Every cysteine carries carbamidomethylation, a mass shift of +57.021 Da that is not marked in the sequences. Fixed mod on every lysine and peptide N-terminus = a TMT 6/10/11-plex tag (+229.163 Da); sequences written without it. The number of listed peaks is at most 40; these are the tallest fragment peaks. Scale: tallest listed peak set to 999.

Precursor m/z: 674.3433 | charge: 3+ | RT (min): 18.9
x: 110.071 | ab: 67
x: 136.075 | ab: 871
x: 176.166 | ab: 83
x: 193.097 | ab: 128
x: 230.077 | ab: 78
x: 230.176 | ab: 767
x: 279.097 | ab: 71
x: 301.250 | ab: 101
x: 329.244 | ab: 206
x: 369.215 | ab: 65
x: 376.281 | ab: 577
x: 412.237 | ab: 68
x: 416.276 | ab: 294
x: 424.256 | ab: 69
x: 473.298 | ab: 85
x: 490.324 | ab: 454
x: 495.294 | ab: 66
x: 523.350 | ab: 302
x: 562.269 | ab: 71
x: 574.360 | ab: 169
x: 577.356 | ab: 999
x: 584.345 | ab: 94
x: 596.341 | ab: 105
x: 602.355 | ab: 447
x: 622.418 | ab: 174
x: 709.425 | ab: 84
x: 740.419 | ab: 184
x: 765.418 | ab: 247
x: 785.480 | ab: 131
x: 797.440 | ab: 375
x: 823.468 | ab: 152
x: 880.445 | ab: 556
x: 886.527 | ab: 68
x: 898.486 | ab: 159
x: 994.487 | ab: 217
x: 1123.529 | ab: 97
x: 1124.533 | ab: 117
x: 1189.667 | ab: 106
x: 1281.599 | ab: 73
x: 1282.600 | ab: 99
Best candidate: VSWYDNETGYSNK, 0.99
PTMs: only the fixed ones
Elemental formula: C85[13C]8H135N19[15N]2O29
Theoretical neutral mass: 2019.9944 Da
Explained intensity: 72%
Bonds covered: 12 of 12
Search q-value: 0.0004
Source protein: Glyceraldehyde-3-phosphate dehydrogenase A (gapA, P0A9B4)
Position in protein: 309-321
Taxon: Escherichia coli
Observed mass: 2020.008 Da
Peptide ends: one end was not made by the enzyme
Interpreted peaks:
| m/z | ion |
|---|---|
| 577.356 | y3 |
| 136.075 | immonium Y |
| 376.281 | y1 |
| 880.445 | b5 |
| 490.324 | y2 |
| 602.355 | b3 |
| 797.440 | y5 |
| 416.276 | b2 |
| 765.418 | b4 |
| 994.487 | b6 |
| 329.244 | b1 |
| 740.419 | y4 |
| 574.360 | a3 |
| 898.486 | y6 |
| 1124.533 | y8-NH3 |
| 301.250 | a1 |
| 1282.600 | b9 13C |
| 1123.529 | b7 |
| 584.345 | b3-H2O |
| 473.298 | y2-NH3 |
| 230.077 | int. DN |
| 1281.599 | b9 |
| 279.097 | int. YD |

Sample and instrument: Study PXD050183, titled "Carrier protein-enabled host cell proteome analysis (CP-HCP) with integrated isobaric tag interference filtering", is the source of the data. Sample species: Escherichia coli. Recorded for this sample: strain: DH5-alpha; material: cell lysate digest; medium: LB broth. Protein digestion was performed with trypsin. Precursors were fragmented using HCD; instrument: Orbitrap Fusion.